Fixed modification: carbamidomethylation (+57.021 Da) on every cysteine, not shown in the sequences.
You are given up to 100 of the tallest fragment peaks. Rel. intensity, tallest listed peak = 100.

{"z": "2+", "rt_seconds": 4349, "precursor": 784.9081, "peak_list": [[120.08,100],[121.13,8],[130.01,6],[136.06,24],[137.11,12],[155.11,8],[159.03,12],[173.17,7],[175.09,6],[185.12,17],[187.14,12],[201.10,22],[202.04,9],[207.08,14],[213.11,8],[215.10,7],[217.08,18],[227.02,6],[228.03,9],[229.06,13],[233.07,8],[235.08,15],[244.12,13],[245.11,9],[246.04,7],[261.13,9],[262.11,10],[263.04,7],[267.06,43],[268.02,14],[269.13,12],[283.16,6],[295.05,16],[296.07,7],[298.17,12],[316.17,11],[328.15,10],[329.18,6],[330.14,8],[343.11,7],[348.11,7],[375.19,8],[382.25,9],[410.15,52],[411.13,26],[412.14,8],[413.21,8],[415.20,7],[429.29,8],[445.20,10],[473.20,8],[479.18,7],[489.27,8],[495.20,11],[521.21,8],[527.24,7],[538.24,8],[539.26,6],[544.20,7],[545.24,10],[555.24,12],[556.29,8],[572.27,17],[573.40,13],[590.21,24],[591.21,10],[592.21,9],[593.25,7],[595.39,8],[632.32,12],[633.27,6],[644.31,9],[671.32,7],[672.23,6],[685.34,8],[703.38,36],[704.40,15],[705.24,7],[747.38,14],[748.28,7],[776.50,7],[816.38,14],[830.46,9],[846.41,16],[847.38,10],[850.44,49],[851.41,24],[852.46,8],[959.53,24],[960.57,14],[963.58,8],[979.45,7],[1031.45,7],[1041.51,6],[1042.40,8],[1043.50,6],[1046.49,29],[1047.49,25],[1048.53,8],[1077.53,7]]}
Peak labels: {"155.11": "y1 +K[Label:13C(6)15N(2)]", "269.13": "y2 +N", "382.25": "y3 +L", "545.24": "y4 +Y", "632.32": "y5 +S", "747.38": "y6 +D", "846.41": "y7 +V", "959.53": "y8 +L", "1046.49": "y9 +S", "295.05": "b2 +FF", "410.15": "b3 +D", "527.24": "y4-H2O", "267.06": "a2", "495.20": "a4", "136.06": "imm. Y", "633.27": "y5 isotope", "748.28": "y6 isotope", "847.38": "y7 isotope", "960.57": "y8 isotope"}
Peptide call: FFDISLVDSYLNK[Label:13C(6)15N(2)] (secure, 99%)
Modifications: a heavy SILAC label on K13 | Calculated monoisotopic mass: 1567.8014 Da | Mass error: +0.2 ppm | Backbone bonds with an ion: 11 of 12 | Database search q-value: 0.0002 | Observed mass: 1567.802 Da | Stretches of unproven order: none

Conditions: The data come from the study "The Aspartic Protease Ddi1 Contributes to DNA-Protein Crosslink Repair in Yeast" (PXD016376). Sample organism: Saccharomyces cerevisiae. Recorded for this sample: material: chromatin fraction. Protease for the digest: trypsin. Spectra from Orbitrap Fusion, fragmentation method HCD. Fragment tolerance: 0.5 m/z.